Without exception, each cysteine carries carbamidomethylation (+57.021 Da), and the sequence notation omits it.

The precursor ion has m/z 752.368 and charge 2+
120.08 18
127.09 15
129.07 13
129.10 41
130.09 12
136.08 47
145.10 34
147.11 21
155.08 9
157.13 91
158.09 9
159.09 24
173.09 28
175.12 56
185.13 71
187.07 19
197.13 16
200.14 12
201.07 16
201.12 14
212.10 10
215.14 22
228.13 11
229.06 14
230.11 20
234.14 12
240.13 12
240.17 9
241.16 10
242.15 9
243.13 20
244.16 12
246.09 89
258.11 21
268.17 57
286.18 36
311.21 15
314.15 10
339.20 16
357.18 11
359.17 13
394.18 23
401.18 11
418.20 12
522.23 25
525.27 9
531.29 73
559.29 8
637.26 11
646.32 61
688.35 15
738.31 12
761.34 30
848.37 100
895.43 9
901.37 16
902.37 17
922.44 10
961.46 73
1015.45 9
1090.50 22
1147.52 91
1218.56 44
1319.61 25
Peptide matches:
#1 ALTAGELSDDLNER: 99%
Molecular formula: C61H102N18O26
Share of listed intensity explained: 67%
Bond coverage: 11 of 13
Order not fixed by the main ion series: A1-L2, N12-E13
Assigned peaks: {"129.07": "int AG", "145.10": "int TA-CO", "155.08": "int TA-H2O", "157.13": "a2", "158.09": "y1-NH3", "173.09": "int TA", "175.12": "y1", "185.13": "b2", "187.07": "int GE", "197.13": "int LT-H2O", "200.14": "int LN-CO", "201.12": "int LS", "212.10": "int TAG-H2O", "215.14": "int LT", "228.13": "int LN", "230.11": "int TAG", "243.13": "int EL", "258.11": "int AGE", "268.17": "b3-H2O", "286.18": "b3", "339.20": "b4-H2O", "357.18": "int LNE", "401.18": "y3-NH3", "418.20": "y3", "531.29": "y4", "646.32": "y5", "761.34": "y6", "848.37": "y7", "961.46": "y8", "1090.50": "y9", "1147.52": "y10", "1218.56": "y11", "1319.61": "y12"}
Probable second peptide in the scan: MNIEIYTDGACSK [z=2] - y1 147.11, y2 234.14, b2 246.09, y3 394.18, y5 522.23, y6 637.26, y7 738.31, y8 901.37

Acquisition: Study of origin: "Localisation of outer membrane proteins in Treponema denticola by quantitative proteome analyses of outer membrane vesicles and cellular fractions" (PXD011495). Biological source: Treponema denticola ATCC 35405. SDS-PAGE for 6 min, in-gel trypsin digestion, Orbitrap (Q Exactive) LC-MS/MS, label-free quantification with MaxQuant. Digestion was done with trypsin. Instrument: Q Exactive.